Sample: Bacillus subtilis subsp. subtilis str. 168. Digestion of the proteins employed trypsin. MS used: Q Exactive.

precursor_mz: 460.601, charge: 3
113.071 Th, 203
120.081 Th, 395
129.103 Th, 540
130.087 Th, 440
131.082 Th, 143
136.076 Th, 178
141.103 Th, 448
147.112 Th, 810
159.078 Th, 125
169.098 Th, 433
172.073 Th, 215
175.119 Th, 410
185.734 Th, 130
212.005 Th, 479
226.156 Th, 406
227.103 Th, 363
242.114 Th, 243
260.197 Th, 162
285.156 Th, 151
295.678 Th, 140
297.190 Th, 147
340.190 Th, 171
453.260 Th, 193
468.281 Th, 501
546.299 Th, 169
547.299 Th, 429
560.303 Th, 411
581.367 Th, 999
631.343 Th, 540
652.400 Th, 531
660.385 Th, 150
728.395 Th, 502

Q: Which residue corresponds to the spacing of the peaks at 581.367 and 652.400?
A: The step is 71.033; alanine (A) has residue mass 71.037 and matches it.

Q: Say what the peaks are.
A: 147.112 is y1, 560.303 is y5, 631.343 is y6, 728.395 is y7, 226.156 is b2, 468.281 is b4, 581.367 is b5, 652.400 is b6, 129.103 is y1-H2O, 130.087 is y1-NH3, 169.098 is b3-H2O 2+, 172.073 is int. GN, 227.103 is int. PE, 285.156 is int. GNL

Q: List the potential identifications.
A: KPELLAPAGNLEK (confidence 98%)

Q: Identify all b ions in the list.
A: b2, b4, b5 and b6.

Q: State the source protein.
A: tRNA hydroxylation protein P1 (trhP1, O32034), residues 21 to 33.

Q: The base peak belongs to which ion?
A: Ion b5 is the peak at m/z 581.367: the first 5 residues (KPELL), charge 1+.